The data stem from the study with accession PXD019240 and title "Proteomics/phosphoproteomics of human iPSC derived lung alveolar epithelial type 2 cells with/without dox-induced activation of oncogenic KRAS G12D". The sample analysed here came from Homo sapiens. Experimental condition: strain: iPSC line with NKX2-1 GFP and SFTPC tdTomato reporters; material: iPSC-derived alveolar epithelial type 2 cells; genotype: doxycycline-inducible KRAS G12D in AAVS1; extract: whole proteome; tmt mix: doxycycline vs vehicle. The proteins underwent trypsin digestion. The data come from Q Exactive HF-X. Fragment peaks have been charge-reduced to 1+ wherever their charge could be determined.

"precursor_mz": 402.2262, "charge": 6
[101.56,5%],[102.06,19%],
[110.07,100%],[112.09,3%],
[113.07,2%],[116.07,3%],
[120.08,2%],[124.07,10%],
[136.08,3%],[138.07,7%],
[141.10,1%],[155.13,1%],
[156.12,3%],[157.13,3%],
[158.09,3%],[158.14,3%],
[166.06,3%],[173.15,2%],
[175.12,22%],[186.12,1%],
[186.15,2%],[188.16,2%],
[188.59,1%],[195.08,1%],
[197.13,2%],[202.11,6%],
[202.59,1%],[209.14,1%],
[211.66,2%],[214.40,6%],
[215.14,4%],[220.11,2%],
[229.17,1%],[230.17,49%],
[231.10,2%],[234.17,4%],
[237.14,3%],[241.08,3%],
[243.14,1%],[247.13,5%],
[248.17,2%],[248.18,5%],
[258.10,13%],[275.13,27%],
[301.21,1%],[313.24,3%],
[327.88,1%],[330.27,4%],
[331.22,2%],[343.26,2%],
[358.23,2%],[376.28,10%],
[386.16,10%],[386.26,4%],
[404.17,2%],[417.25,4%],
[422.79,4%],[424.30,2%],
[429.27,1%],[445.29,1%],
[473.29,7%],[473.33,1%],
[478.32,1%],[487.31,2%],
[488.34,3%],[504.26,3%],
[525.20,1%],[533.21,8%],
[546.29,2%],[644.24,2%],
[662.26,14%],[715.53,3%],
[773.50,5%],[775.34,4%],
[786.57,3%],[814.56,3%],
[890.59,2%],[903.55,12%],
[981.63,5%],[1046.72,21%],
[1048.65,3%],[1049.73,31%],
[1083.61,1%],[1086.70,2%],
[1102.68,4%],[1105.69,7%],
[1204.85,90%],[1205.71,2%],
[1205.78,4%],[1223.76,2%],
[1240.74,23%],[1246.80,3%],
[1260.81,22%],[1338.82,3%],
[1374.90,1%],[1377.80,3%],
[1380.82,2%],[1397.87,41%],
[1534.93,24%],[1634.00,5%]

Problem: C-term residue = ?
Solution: R, that is, arginine.

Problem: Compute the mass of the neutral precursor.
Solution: By the relation M = (m/z − 1.00728) × 6, M is 2407.314 Da.

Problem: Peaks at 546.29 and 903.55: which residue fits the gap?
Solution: The gap equals 357.26 and corresponds to lysine (K) with a TMT 6/10/11-plex tag, which has a residue mass of 357.26.

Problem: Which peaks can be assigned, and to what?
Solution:
175.12: y1 +R
417.25: y3 +IE
546.29: y4 +E
903.55: y5 +K[+229.1629]
1260.81: y6 +K[+229.1629]
1397.87: y7 +H
1534.93: y8 +H
1634.00: y9 +V
275.13: b2 +HH
138.07: b2(2+)
404.17: b3 +E
202.59: b3(2+)
533.21: b4 +E
662.26: b5 +E
775.34: b6 +I
158.09: y1-NH3
386.16: b3-H2O
644.24: b5-H2O
247.13: a2
209.14: VH-CO internal
215.14: EI-CO internal
237.14: VH internal
243.14: EI internal
487.31: K[+229.1629]E internal
525.20: HEEE internal
715.53: K[+229.1629]K[+229.1629] internal
981.63: HK[+229.1629]K[+229.1629]E internal
102.06: immonium E
110.07: immonium H
112.09: immonium R-NH3
230.17: whole tag

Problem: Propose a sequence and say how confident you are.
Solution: HHEEEIVHHK[+229.1629]K[+229.1629]EIER
Match confidence: 99%

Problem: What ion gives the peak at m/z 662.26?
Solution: The peak at m/z 662.26 comes from b5, that is, the first 5 residues (HHEEE), charge 1+.

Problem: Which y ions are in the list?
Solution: y1, y3, y4, y5, y6, y7, y8 and y9.